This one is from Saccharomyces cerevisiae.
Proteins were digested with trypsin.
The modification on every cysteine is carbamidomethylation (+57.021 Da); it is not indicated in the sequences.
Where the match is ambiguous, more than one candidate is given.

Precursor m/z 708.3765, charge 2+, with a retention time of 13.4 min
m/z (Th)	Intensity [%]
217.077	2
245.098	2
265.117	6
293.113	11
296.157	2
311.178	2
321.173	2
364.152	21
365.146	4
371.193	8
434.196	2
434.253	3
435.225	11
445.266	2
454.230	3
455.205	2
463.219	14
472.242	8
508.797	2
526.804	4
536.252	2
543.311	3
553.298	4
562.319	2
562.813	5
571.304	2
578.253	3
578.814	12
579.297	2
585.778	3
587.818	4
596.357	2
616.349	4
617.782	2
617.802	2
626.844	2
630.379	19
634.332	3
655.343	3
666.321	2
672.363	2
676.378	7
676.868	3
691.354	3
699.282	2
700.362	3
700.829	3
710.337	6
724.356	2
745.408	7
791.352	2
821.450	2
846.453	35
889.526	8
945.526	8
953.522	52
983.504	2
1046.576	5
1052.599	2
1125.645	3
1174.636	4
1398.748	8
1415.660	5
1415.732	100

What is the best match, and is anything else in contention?
- YEAVPM[Oxidation]LHNVVK: 0.90

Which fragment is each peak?
596.36 -> y5, 953.52 -> y8, 1052.60 -> y9, 526.80 -> y9^2, 562.32 -> y10^2, 626.84 -> y11^2, 293.11 -> b2, 364.15 -> b3, 463.22 -> b4, 536.25 -> b9^2, 585.78 -> b10^2, 889.53 -> y8-CH4SO, 265.12 -> a2, 435.23 -> a4, 676.38 -> precursor-CH4SO^2, 1415.73 -> precursor

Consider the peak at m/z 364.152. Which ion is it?
The annotation at m/z 364.152 is b3, which stands for the first 3 residues (YEA), charge 1+.

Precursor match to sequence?
Theory gives m/z 708.3712; the error is then +7.5 ppm.